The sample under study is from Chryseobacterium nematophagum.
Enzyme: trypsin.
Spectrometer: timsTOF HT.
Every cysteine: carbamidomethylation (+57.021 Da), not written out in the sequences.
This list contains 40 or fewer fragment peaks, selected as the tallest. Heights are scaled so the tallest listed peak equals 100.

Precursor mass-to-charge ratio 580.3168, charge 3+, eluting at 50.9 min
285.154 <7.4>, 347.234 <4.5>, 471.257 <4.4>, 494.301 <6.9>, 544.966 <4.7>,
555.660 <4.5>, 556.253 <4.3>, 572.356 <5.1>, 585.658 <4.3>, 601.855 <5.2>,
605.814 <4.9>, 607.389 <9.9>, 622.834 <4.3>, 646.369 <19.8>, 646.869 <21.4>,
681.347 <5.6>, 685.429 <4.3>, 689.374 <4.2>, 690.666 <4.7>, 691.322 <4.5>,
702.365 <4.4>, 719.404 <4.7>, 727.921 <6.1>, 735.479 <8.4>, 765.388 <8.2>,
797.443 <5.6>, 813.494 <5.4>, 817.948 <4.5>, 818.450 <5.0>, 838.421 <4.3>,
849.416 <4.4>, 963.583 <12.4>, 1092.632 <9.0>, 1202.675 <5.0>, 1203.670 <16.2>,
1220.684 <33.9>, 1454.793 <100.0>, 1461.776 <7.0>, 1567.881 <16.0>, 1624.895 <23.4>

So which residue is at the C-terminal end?
Lysine, i.e. K.

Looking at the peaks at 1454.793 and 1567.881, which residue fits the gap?
The gap is 113.088, which matches leucine or isoleucine (L/I), residue mass 113.084.

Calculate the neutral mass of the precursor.
It is 1737.929 Da, since (m/z − 1.00728) × 3 gives that value.

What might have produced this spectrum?
1) NGIYAQELDKIFLSK, 0.99

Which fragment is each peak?
y3 = 347.234 | y4 = 494.301 | y5 = 607.389 | y6 = 735.479 | y8 = 963.583 | y9 = 1092.632 | y10 = 1220.684 | y11(2+) = 646.369 | y12 = 1454.793 | y13 = 1567.881 | y14 = 1624.895 | b3 = 285.154 | y10-H2O = 1202.675 | y10-NH3 = 1203.670 | y11(2+) iso1 = 646.869

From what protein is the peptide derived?
S9 family peptidase (D1631_08735, A0A3M7TER9), residues 89 to 103; number of other genes with the same peptide: 1.

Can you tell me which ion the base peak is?
m/z 1454.793 is identified as y12, representing the last 12 residues (YAQELDKIFLSK), charge 1+.

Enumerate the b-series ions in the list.
b3.

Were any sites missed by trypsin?
Yes: after K10 (1 in all).